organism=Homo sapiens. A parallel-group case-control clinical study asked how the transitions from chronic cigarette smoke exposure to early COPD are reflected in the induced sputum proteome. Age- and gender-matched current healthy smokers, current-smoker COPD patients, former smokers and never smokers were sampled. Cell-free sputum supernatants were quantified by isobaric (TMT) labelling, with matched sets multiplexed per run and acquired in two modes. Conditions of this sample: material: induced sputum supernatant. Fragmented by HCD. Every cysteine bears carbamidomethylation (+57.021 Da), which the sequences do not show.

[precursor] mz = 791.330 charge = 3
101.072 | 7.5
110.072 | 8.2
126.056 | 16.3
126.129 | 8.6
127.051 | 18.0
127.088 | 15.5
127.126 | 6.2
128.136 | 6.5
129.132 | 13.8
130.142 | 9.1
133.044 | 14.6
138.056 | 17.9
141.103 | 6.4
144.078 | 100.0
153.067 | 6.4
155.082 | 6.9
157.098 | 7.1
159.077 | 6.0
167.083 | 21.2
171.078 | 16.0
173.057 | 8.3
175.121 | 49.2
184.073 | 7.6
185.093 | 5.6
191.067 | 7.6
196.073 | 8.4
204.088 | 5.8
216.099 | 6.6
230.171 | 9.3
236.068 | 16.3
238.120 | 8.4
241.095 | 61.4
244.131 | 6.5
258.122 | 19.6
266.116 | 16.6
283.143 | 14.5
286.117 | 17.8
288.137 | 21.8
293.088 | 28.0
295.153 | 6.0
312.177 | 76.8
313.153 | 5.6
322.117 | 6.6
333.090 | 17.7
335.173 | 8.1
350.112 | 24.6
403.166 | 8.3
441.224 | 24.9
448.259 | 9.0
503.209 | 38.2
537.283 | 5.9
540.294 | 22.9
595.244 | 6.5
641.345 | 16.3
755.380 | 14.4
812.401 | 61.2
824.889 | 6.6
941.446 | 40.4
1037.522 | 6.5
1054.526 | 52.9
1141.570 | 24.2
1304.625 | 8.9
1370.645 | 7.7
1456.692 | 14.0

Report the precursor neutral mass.
Applying (m/z − 1.00728) × 3 yields 2370.968 Da.

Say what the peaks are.
312.177 (y2), 812.401 (y7), 1054.526 (y9), 175.121 (y1), 941.446 (y8), 441.224 (y3), 1141.570 (y10), 540.294 (y4), 641.345 (y5), 133.044 (imm C(cam)), 755.380 (y6), 1304.625 (y11), 110.072 (imm H), 322.117 (b6-NH3++), 295.153 (y2-NH3)

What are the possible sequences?
RGNCGDSSSM(+15.99)YSLEGNTVEHR
Confidence: 90%

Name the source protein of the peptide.
Mucin-5AC (MUC5AC, P98088), residues 5558 to 5578.